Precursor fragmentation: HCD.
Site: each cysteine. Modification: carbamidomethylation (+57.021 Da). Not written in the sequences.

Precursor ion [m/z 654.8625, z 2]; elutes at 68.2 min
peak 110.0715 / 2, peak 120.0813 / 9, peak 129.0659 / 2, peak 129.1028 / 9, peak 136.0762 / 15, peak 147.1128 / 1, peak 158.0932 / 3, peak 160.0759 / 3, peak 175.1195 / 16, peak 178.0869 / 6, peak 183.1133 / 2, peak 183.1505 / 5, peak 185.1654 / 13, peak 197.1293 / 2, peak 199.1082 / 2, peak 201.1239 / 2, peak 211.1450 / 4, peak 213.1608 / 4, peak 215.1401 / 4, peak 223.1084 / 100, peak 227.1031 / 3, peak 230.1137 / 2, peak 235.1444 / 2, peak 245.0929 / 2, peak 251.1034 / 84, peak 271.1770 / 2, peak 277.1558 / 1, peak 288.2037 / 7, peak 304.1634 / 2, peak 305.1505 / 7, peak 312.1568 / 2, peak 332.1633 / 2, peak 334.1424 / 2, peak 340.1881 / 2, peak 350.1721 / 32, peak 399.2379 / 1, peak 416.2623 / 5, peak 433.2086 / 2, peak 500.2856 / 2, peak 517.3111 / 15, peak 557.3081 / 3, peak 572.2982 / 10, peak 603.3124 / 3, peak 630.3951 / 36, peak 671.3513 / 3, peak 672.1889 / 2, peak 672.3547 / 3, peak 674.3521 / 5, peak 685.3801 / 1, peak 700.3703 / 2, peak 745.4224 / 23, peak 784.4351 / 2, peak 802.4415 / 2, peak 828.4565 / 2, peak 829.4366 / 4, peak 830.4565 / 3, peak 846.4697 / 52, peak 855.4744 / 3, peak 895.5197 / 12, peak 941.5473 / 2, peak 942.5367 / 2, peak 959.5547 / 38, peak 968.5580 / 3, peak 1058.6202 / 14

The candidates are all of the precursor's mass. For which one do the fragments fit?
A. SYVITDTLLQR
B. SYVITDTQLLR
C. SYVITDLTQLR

C = SYVITDLTQLR.

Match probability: 0.99
Fragment ions: a2 (223.1084); b2 (251.1034); y7 (846.4697); y8 (959.5547); y5 (630.3951); b3 (350.1721); y6 (745.4224); y1 (175.1195); y4 (517.3111); immonium Y (136.0762); y9 (1058.6202); int(VI-CO) (185.1654); y2 (288.2037); y3 (416.2623); int(VI) (213.1608); y7-NH3 (829.4366); int(IT) (215.1401); y1-NH3 (158.0932); y2-NH3 (271.1770); y7-H2O (828.4565); int(TQ) (230.1137); y8-H2O (941.5473); int(IT-H2O) (197.1293); y4-NH3 (500.2856); b3-H2O (332.1633); y8-NH3 (942.5367); y3-NH3 (399.2379)